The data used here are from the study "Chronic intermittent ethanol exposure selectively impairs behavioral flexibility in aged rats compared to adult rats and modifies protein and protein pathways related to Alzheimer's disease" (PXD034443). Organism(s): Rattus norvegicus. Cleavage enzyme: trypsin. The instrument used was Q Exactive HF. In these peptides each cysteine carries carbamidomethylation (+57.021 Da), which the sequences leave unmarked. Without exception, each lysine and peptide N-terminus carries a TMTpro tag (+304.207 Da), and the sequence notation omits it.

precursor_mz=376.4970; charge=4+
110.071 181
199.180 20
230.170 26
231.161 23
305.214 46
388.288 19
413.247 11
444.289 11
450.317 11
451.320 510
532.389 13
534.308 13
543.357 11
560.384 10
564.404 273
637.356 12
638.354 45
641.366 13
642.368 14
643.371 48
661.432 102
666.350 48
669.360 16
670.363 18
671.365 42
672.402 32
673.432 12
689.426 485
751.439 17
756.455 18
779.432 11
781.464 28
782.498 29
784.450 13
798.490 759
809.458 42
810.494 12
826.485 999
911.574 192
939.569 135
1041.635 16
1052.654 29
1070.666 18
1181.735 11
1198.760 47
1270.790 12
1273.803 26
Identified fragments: 826.49 (b4); 798.49 (a4); 451.32 (y1); 689.43 (b3); 564.40 (y2); 911.57 (a5); 110.07 (Imm-H); 939.57 (b5); 661.43 (a3); 305.21 (cleaved tag); 809.46 (b4-NH3); 672.40 (b3-NH3); 1052.65 (b6); 231.16 (b1++); 532.39 (a2); 543.36 (b2-NH3); 560.38 (b2)
Possible peptides:
1. RVEHILK (0.99)
Modified residues: only the fixed ones; Molecular formula: C56[13C]14H121N15[15N]4O16; Explained intensity: 86%; Bonds covered: 6 of 6; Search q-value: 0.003; From protein: Disabled homolog 2-interacting protein (Dab2ip, Q6P730); Location: 17-23; Order not fixed by the main ion series: none